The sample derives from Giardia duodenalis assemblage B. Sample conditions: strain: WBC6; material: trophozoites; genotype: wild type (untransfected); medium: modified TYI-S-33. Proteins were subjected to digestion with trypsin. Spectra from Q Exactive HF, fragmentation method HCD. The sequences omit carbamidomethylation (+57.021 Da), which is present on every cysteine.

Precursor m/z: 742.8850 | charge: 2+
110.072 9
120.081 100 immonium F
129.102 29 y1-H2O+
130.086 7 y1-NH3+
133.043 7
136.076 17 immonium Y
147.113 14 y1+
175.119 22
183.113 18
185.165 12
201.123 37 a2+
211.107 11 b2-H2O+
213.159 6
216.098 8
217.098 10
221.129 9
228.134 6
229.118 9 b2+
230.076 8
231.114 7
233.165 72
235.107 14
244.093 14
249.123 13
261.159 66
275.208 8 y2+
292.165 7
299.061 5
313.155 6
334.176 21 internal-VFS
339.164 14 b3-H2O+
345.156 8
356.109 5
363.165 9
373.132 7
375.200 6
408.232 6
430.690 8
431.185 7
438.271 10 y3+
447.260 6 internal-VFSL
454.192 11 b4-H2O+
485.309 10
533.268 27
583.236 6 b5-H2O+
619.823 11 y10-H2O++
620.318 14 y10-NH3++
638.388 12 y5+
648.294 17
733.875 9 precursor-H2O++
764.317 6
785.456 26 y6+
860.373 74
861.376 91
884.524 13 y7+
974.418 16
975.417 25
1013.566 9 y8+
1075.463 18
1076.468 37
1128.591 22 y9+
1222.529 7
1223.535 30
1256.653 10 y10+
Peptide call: EVQDEVFSLYKK (secure)
Modifications: none | Chemical formula: C68H105N15O22 | Error: -0.3 ppm | Bonds covered: 9 of 11 | Observed mass: 1483.755 Da | Stretches of unproven order: E1-V2, S8-L9